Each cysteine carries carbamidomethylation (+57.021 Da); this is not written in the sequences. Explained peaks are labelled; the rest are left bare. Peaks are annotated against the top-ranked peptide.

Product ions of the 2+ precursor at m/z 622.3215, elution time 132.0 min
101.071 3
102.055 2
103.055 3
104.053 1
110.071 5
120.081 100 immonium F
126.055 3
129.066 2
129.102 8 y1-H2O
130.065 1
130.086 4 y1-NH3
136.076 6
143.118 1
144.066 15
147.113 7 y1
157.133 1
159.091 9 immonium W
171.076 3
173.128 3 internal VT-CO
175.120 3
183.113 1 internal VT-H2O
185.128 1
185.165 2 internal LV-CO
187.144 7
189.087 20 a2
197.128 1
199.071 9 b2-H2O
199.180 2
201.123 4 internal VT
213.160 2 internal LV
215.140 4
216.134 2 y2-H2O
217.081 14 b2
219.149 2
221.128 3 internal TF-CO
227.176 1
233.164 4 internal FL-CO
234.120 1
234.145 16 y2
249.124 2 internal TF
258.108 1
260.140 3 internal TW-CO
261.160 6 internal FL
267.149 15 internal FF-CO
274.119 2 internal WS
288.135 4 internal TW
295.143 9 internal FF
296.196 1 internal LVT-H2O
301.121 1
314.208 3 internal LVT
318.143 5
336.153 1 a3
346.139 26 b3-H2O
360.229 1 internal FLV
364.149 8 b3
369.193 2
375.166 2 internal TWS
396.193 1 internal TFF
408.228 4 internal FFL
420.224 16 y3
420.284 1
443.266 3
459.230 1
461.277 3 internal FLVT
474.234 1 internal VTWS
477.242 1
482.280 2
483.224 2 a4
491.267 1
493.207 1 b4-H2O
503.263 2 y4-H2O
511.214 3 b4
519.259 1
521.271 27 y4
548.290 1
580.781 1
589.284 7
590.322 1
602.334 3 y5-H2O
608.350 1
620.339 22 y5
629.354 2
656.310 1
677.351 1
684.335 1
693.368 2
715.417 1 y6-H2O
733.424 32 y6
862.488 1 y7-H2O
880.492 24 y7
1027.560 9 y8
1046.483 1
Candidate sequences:
1. DTFFLVTWSK: 99%
Modifications: none
Intensity explained: 80%
Cleavages seen: 8 of 9
Neutral mass: 1242.628 Da
Residues whose order the peaks leave open: D1-T2

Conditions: Sample organism: Mus musculus. Sample conditions: genotype: wild type; material: intestine; extract: integral membrane fraction (carbonate-extracted); time: adult. Proteolysis was carried out with trypsin.